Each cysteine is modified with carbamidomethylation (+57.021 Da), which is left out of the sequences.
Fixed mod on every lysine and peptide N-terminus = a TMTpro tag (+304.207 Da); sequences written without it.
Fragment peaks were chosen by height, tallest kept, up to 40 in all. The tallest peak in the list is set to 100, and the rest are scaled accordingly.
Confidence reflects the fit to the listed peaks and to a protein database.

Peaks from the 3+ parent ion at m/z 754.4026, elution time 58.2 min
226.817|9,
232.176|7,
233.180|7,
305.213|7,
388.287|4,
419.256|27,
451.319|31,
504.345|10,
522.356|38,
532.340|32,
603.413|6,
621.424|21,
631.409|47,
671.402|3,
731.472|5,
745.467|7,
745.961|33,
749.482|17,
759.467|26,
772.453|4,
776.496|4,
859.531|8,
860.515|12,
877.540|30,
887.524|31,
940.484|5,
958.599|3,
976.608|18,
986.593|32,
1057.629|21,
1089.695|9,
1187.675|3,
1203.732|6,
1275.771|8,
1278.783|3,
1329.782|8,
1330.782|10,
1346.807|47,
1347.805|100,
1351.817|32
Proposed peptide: NWTYAHNGQLTGYK (0.90)
Modified residues: only the fixed ones; Elemental formula: C91[13C]14H155N23[15N]4O28; Precursor error: -1.2 ppm; Matched intensity: 11%; Backbone bonds with an ion: 5 of 13; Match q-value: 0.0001
Peak annotations: 305.213 (cleaved tag), 419.256 (b1), 451.319 (y1), 671.402 (y3), 772.453 (y4), 940.484 (b5)
Likely interfering peptide: NLVQQVAK [z=2] - 522.356 (y2), 532.340 (b2), 621.424 (y3), 631.409 (b3), 749.482 (y4), 759.467 (b4), 877.540 (y5), 887.524 (b5), 976.608 (y6), 986.593 (b6), 1057.629 (b7), 1089.695 (y7)

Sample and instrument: The digesting enzyme was trypsin. Mass spectrometer: Orbitrap Fusion Lumos.